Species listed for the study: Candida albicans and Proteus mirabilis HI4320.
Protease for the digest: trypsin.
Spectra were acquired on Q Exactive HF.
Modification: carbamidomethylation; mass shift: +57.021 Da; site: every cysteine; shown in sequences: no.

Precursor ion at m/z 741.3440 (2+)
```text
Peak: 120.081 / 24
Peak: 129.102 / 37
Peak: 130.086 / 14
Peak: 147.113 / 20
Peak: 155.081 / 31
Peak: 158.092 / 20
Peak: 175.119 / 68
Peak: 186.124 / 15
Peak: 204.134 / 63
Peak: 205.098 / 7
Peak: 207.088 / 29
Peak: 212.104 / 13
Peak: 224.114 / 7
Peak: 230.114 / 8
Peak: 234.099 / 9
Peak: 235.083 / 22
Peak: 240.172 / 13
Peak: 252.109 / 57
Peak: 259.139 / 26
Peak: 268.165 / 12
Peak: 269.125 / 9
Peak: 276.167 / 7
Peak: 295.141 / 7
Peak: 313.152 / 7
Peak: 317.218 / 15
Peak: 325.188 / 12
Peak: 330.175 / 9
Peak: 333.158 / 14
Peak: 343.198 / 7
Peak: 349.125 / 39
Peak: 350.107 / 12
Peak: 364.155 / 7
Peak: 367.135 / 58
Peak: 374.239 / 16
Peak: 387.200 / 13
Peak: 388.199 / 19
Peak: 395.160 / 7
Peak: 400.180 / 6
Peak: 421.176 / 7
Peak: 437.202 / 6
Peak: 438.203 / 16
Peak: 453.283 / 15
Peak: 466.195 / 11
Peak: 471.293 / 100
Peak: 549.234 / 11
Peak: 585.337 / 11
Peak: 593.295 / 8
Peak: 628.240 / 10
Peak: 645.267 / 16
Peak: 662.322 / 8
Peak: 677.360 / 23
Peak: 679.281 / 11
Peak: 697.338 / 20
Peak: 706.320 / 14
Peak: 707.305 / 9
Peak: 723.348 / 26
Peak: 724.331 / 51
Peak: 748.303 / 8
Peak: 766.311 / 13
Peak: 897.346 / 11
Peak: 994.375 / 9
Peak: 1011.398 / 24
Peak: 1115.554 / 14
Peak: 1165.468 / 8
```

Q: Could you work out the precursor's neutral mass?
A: In daltons, 1480.673, from (m/z − 1.00728) × 2.

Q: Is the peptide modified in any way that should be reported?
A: None.

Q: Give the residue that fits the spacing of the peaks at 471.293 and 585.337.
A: The residue mass of asparagine (N) is 114.043, which matches the gap of 114.044.

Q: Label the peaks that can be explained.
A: {"y5": 471.29, "y2": 204.13, "b3": 367.14, "b2": 252.11, "b3-H2O": 349.13, "y1-H2O": 129.10, "internal PG": 155.08, "b9": 1011.40, "b2-NH3": 235.08, "y1": 147.11, "y4": 374.24, "internal PTNSMN": 645.27, "y2-H2O": 186.12, "y3": 317.22, "y1-NH3": 130.09, "y11": 1115.55, "internal NP": 212.10, "b7": 766.31, "internal PGI": 268.17, "internal PGIG": 325.19, "b3-NH3": 350.11, "b8": 897.35, "y6": 585.34, "b6": 679.28, "b2-H2O": 234.10, "internal NPG": 269.13, "b9-NH3": 994.38, "b7-H2O": 748.30, "b11": 1165.47, "a2": 224.11, "internal PTN-H2O": 295.14, "internal PTN": 313.15, "internal PTNS": 400.18}

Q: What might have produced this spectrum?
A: HNDPTNSMNPGIGK
Assignment confidence: 99%
Could also be: none found

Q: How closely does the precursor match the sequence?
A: With a calculated m/z of 741.3437, the error comes to +0.4 ppm.

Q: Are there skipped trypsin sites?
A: No missed sites.